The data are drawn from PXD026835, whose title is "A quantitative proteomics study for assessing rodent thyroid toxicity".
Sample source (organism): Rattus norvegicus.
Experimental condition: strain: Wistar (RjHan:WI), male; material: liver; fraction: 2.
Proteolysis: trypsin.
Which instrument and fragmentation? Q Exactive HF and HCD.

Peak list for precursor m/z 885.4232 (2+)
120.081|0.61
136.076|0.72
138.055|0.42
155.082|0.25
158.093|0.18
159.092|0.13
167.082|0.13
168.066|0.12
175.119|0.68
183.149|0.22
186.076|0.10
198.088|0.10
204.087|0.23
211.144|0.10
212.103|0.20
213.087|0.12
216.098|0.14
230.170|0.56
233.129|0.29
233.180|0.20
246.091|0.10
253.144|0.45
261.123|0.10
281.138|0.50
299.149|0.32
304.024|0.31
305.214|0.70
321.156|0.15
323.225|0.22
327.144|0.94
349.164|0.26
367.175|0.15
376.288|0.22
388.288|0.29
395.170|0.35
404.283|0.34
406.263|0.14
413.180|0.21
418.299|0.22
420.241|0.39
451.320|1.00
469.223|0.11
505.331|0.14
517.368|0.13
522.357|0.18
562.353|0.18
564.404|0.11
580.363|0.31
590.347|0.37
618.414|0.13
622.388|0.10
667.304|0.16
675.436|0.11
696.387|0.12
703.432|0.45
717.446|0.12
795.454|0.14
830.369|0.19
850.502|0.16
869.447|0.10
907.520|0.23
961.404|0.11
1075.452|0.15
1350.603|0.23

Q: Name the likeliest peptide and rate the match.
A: [+304.2071]-DSC[+57.0215]YMNIIMYR
Certainty: 0.99
Also possible: none found

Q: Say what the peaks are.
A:
  136.076 Y immonium
  158.093 y1-NH3
  175.119 y1
  305.214 cleaved tag
  321.156 y2-NH3
  420.241 b1
  469.223 y3
  667.304 b3
  830.369 b4
  961.404 b5
  1075.452 b6
  1350.603 y10

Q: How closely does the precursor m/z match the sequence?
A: Calculated m/z: 885.4208; error: +2.7 ppm.

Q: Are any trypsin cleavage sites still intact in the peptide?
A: No site was missed.

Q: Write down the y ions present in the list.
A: y1, y3 and y10.

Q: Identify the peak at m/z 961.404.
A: Assignment for m/z 961.404: b5, i.e. the first 5 residues (DSCYM), charge 1+.